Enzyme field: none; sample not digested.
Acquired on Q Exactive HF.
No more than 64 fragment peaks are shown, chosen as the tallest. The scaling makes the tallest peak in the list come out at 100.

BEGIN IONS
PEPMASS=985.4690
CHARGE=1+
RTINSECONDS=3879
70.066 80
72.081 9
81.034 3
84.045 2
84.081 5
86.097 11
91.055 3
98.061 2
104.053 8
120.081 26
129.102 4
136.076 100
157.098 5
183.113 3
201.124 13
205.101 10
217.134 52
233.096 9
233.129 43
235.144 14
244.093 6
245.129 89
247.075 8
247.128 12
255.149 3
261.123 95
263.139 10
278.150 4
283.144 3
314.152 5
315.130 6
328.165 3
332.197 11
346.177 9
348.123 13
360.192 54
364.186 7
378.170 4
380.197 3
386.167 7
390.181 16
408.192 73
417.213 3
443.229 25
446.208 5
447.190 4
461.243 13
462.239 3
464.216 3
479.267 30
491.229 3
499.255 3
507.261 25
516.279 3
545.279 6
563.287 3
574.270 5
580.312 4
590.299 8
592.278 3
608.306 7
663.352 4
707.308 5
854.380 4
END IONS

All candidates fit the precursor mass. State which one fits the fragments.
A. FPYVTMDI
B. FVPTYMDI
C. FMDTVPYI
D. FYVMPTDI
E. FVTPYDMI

A
The number of matched b and y ions is 7 for A, 4 for B, 1 for C, 2 for D and 4 for E.

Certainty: 0.99
Annotated peaks: 136.076 = imm Y, 261.123 = PY internal, 245.129 = b2, 70.066 = imm P, 408.192 = b3, 360.192 = PYV internal, 217.134 = a2, 233.129 = PY-CO internal, 479.267 = a4, 120.081 = imm F, 507.261 = b4, 235.144 = YV-CO internal, 461.243 = PYVT internal, 201.124 = VT internal, 348.123 = TMD internal, 247.128 = y2, 86.097 = imm L/I, 263.139 = YV internal, 205.101 = TM-CO internal, 233.096 = TM internal, 346.177 = YVT-H2O internal, 72.081 = imm V, 104.053 = imm M, 247.075 = MD internal, 590.299 = b5-H2O, 364.186 = YVT internal, 608.306 = b5, 707.308 = PYVTMD internal, 447.190 = VTMD internal, 580.312 = a5, 378.170 = y3, 854.380 = b7, 380.197 = a3, 183.113 = VT-H2O internal, 592.278 = PYVTM internal